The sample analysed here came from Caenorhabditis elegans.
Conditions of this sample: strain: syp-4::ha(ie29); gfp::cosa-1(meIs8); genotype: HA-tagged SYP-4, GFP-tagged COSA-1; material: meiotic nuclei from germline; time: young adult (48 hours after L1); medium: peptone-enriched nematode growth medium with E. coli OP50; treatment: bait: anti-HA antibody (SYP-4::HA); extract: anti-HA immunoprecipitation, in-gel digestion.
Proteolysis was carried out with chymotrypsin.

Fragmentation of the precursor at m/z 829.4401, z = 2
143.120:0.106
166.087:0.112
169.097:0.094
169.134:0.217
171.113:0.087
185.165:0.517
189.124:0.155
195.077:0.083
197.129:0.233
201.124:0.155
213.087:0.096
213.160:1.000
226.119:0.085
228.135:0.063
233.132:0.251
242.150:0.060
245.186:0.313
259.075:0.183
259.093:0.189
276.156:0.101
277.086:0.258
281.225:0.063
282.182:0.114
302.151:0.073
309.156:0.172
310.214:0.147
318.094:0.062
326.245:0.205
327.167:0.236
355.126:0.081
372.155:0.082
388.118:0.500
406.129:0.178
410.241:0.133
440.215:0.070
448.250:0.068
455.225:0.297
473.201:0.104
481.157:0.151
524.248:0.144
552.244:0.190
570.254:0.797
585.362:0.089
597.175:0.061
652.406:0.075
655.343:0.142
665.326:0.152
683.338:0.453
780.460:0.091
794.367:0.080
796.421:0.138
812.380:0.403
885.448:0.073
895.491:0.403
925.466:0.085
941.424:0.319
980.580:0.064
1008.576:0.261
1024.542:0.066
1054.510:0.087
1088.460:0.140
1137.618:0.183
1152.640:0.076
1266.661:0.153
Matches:
1. VLLPTQQDIEEM[+15.9949]LL (0.99)
PTMs: oxidation on M12
Elemental formula: C73H124N16O25S
Calculated monoisotopic mass: 1656.8644 Da
Mass error: +0.7 ppm
Bond coverage: 9 of 13
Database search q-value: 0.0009
Neutral mass: 1656.866 Da
Specificity: one end was not made by the enzyme
Residues the ladder does not order: V1-L2, P4-Q6
Interpreted peaks:
a2: 185.165
b2: 213.160
y2: 245.186
PTQ-18 internal: 309.156
b3: 326.245
PTQ internal: 327.167
QQD internal: 372.155
EEM[+15.9949]-18 internal: 388.118
EEM[+15.9949] internal: 406.129
PTQQ internal: 455.225
TQQD internal: 473.201
PTQQD internal: 570.254
b6: 652.406
PTQQDI internal: 683.338
b7: 780.460
b8: 895.491
a9: 980.580
b9: 1008.576
b10: 1137.618
b11: 1266.661